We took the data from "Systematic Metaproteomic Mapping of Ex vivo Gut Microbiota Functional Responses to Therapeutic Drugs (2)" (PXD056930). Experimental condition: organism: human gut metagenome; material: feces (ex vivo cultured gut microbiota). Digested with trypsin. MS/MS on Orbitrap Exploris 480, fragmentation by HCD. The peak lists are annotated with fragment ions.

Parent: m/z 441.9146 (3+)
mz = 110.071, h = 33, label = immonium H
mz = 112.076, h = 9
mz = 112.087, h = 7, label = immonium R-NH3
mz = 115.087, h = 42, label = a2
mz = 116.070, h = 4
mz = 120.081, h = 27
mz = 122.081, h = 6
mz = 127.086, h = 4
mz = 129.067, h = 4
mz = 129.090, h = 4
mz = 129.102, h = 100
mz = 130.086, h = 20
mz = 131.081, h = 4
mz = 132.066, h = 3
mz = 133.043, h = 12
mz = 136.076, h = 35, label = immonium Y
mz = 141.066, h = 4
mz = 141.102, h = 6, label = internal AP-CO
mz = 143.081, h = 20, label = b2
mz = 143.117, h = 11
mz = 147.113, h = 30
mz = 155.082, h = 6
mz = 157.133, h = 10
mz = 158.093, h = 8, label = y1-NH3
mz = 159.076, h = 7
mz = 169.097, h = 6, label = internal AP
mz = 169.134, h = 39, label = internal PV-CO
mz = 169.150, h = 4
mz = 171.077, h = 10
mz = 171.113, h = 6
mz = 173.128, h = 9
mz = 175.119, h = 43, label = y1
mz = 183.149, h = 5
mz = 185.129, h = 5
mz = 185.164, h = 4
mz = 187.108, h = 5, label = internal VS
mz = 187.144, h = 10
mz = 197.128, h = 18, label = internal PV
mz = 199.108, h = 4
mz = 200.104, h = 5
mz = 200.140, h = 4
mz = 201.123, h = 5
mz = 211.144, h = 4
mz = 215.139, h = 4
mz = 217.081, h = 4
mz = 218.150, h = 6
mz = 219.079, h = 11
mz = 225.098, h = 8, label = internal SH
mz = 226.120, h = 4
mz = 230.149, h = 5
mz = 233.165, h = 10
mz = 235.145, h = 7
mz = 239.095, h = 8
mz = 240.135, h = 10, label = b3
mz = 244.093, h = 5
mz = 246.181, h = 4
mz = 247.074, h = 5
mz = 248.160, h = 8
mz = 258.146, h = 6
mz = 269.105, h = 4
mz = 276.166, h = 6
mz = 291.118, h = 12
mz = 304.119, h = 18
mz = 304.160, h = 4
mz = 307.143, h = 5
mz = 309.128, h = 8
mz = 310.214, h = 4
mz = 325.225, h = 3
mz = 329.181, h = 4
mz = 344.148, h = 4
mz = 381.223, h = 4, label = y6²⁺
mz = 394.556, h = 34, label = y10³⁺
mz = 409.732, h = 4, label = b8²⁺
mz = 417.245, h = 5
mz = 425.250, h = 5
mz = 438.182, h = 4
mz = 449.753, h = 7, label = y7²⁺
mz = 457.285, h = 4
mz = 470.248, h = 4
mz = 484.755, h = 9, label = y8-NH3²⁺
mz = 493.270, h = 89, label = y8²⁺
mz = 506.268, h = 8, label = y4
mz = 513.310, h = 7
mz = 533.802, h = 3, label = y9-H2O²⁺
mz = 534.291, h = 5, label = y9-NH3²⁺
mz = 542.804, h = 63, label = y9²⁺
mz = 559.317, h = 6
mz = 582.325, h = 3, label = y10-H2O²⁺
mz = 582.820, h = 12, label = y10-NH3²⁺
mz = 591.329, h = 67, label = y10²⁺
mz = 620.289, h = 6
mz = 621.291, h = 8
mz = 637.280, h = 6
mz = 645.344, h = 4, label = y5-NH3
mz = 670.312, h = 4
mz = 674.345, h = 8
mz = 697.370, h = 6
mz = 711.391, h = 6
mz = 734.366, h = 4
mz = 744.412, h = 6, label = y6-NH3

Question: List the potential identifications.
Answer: AAPVSHVRPAYR
Posterior probability: 99%